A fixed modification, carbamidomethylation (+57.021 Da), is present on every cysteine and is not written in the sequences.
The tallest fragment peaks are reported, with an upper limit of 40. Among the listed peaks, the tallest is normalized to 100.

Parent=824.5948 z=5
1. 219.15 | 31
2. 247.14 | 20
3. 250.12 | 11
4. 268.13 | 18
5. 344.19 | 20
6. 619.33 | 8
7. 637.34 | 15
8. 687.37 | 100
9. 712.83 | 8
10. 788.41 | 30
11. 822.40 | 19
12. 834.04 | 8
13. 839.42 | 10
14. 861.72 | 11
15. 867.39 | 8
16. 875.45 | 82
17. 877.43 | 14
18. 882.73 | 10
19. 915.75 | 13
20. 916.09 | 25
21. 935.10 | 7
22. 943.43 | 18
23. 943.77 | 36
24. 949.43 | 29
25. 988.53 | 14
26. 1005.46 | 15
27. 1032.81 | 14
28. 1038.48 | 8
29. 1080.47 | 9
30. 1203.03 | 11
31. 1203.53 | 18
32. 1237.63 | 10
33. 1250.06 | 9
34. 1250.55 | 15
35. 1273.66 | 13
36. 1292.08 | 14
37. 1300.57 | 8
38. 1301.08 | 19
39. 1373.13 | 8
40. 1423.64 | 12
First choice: FVTEM[Oxidation]NSYAQSLGLHHTHYGDPSGVTPSTLSTPSDQLK 60%
Neutral mass: 4117.938 Da
Fragment matches:
1. 219.15 | 31 a2
2. 247.14 | 20 b2
3. 250.12 | 11 ?
4. 268.13 | 18 ?
5. 344.19 | 20 y6++
6. 619.33 | 8 ?
7. 637.34 | 15 y12++
8. 687.37 | 100 y6
9. 712.83 | 8 ?
10. 788.41 | 30 y7
11. 822.40 | 19 ?
12. 834.04 | 8 ?
13. 839.42 | 10 ?
14. 861.72 | 11 ?
15. 867.39 | 8 ?
16. 875.45 | 82 y8
17. 877.43 | 14 ?
18. 882.73 | 10 b24+++
19. 915.75 | 13 b25+++
20. 916.09 | 25 b25+++ 13C
21. 935.10 | 7 ?
22. 943.43 | 18 ?
23. 943.77 | 36 ?
24. 949.43 | 29 b26+++
25. 988.53 | 14 y9
26. 1005.46 | 15 ?
27. 1032.81 | 14 ?
28. 1038.48 | 8 ?
29. 1080.47 | 9 ?
30. 1203.03 | 11 b21++
31. 1203.53 | 18 b21++ 13C
32. 1237.63 | 10 ?
33. 1250.06 | 9 ?
34. 1250.55 | 15 ?
35. 1273.66 | 13 y12
36. 1292.08 | 14 ?
37. 1300.57 | 8 ?
38. 1301.08 | 19 ?
39. 1373.13 | 8 b25++
40. 1423.64 | 12 b26++

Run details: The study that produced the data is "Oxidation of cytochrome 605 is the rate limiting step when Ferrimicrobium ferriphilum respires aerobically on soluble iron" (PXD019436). The sample was taken from Ferrimicrobium acidiphilum DSM 19497. Digested with trypsin. Fragmentation by HCD; spectra measured on Orbitrap Fusion.